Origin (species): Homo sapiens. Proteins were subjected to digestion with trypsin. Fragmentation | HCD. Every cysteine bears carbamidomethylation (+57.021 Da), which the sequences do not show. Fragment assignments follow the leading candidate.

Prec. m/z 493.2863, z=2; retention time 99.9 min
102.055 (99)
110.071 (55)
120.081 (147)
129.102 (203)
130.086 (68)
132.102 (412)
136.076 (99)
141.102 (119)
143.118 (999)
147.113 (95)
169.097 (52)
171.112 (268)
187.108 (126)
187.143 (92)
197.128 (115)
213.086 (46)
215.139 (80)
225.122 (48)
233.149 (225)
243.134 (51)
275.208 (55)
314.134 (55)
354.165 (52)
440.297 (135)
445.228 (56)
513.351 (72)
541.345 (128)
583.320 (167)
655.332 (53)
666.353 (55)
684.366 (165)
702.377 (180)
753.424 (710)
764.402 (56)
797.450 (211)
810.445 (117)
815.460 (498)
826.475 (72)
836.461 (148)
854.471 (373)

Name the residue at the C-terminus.
That is leucine or isoleucine (L/I).

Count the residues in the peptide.
9 amino acid residues.

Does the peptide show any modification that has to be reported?
None.

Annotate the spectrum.
132.10 y1
143.12 a2
171.11 b2
213.09 int. PD
215.14 y2-H2O
233.15 y2
314.13 int. TPD
440.30 b4
445.23 y4
513.35 a5
541.35 b5
684.37 y6-H2O
702.38 y6
753.42 b7
797.45 y7-H2O
815.46 y7
826.48 a8
836.46 b8-H2O
854.47 b8

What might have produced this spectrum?
GILRTPDTI
Reliability: very strong, 99%
Next best: -

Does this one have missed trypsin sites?
1: after R4.

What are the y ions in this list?
y1, y2, y4, y6 and y7.

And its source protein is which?
Clathrin heavy chain 1 (CLTC, Q00610), residues 390 to 398.